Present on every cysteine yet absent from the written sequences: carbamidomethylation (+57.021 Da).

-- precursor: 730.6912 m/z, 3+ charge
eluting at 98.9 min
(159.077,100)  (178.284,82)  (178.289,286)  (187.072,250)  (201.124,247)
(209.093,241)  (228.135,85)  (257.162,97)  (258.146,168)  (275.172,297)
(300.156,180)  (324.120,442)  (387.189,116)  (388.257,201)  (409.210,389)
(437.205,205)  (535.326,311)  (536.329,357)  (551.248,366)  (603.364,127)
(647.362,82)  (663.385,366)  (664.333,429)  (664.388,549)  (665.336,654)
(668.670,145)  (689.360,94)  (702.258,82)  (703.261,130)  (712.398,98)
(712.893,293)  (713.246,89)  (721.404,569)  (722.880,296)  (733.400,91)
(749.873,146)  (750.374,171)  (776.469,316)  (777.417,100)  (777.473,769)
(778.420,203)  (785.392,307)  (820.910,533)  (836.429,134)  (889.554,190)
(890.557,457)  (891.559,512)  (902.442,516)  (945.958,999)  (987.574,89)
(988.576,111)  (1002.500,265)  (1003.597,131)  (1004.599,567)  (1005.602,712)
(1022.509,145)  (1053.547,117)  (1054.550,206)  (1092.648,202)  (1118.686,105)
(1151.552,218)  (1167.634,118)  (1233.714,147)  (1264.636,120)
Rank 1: GEISYAASFIEWFAEEGKR
P(correct): 99%
Modifications: none
Theoretical neutral mass: 2189.0429 Da
Precursor mass error: +4.0 ppm
Backbone bonds with an ion: 11 of 18
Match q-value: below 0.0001
Protein: Succinate-semialdehyde dehydrogenase [NADP(+)] GabD (gabD, P25526)
Residues: 107-125
Precursor neutral mass: 2189.052 Da
Residues whose order the peaks leave open: G1-E2, S8-F9, A14-R19
Annotation:
159.08	a2
187.07	b2
300.16	b3
387.19	b4
668.67	y17^3
689.36	y6
749.87	y12^2
750.37	y12^2 M+1
785.39	y13^2
820.91	y14^2
836.43	y7
902.44	y15^2
945.96	y16^2
1002.50	y17^2
1022.51	y8
1151.55	y9
1264.64	y10

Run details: Origin (species): Escherichia coli. Experimental condition: fraction: peptide SEC fraction 10. Proteins were proteolysed with trypsin. Instrument = Orbitrap Fusion Lumos; fragmentation = HCD.